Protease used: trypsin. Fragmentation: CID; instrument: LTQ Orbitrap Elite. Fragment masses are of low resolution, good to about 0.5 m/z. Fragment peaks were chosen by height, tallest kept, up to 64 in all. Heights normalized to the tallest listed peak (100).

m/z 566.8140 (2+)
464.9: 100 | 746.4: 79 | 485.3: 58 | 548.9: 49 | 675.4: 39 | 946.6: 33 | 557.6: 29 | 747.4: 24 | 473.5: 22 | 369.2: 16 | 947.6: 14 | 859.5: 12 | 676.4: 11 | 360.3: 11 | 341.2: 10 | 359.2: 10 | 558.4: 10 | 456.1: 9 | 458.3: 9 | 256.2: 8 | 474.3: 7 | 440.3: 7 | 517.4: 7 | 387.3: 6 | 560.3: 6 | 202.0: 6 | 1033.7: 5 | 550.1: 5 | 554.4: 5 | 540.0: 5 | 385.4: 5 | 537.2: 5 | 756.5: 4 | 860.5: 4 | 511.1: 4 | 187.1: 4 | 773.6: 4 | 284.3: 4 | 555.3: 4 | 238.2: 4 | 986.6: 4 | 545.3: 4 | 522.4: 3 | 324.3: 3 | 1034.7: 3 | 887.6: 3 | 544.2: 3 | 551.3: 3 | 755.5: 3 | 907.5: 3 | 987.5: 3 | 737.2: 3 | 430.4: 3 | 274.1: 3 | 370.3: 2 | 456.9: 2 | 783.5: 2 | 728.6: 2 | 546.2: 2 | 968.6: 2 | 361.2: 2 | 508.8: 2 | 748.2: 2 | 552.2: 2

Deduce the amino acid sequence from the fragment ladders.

The 2+ precursor at m/z 566.8140 corresponds to a neutral mass of 1131.613 Da.

Beginning at water plus a proton (19.018), read the y ions from the C-terminus:
y(n) 360.3: +341.3 = an open gap
y(n) 560.3: +200.0 = a gap, perhaps A + E, or C + P, or L/I + S, or T + V
y(n) 675.4: +115.1 = D
y(n) 746.4: +71.0 = A
y(n) 859.5: +113.1 = L/I
y(n) 946.6: +87.1 = S
y(n) 1033.7: +87.1 = S
Gap from the last y ion to MH+: 98.9 = V

From the N-terminus, the b series, with one proton (1.007) as its origin:
b(n) 187.1: +186.1 = a gap, perhaps W, or A + D, or E + G, or S + V
b(n) 274.1: +87.0 = S
b(n) 387.3: +113.2 = L/I
b(n) 458.3: +71.0 = A
b(n) 887.6: +429.3 = an open gap
b(n) 986.6: +99.0 = V
Interval from the last b ion to the full peptide (MH+ less H2O): 128.0 = K/Q

Joining the ladders at b 887.6 and y 360.3: 114.3 = N

Reading, N- to C-terminus: VSSLAD[200.0 Da]NV(K/Q) (unresolved stretches are given as masses). L stands for leucine or isoleucine, which have the same mass.

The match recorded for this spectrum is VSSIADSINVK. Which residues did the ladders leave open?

200.0 = SI (calculated 200.116)
Calculated mass 1131.614 Da; observed 1131.613 Da.

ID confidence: 0.99
Ions assigned: 187.1: b2; 256.2: b3-H2O; 274.1: b3; 359.2: a4; 360.3: y3; 361.2: y3 iso1; 369.2: b4-H2O; 387.3: b4; 440.3: b5-H2O; 458.3: b5; 464.9: y9-H2O^2; 473.5: y4 or y9^2; 517.4: y10^2; 545.3: a6; 557.6: precursor-H2O^2; 560.3: y5; 675.4: y6; 676.4: y6 iso1; 746.4: y7; 747.4: y7 iso1; 755.5: b8-H2O; 859.5: y8; 860.5: y8 iso1; 887.6: b9; 946.6: y9; 947.6: y9 iso1; 968.6: b10-H2O; 986.6: b10; 987.5: b10 iso1; 1033.7: y10; 1034.7: y10 iso1